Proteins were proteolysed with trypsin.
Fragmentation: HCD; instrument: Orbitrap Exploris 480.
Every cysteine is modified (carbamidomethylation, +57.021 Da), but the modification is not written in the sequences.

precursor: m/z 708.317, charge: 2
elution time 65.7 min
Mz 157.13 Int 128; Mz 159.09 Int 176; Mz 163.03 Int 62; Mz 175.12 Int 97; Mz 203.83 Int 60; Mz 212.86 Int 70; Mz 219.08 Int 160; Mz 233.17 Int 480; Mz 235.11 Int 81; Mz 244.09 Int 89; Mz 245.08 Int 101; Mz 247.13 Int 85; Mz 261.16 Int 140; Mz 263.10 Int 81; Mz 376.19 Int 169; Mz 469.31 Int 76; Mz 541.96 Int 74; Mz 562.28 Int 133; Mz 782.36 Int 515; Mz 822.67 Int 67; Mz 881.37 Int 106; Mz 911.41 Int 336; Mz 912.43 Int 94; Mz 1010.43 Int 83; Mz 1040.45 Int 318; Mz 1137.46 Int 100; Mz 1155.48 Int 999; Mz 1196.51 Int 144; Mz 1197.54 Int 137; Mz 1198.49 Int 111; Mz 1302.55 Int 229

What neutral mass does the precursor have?
1414.619 Da. Working: subtract the proton mass 1.00728 from the m/z, then multiply by 2.

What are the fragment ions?
y1 at 175.12; y4 at 562.28; y6 at 782.36; y7 at 911.41; y8 at 1040.45; y9 at 1155.48; y10 at 1302.55; b2 at 261.16; b3 at 376.19; y9-H2O at 1137.46; a2 at 233.17; internal-FD-CO at 235.11; internal-DE at 245.08; internal-FD at 263.10

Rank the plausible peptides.
IFDEEGYQQMR (confidence 99%)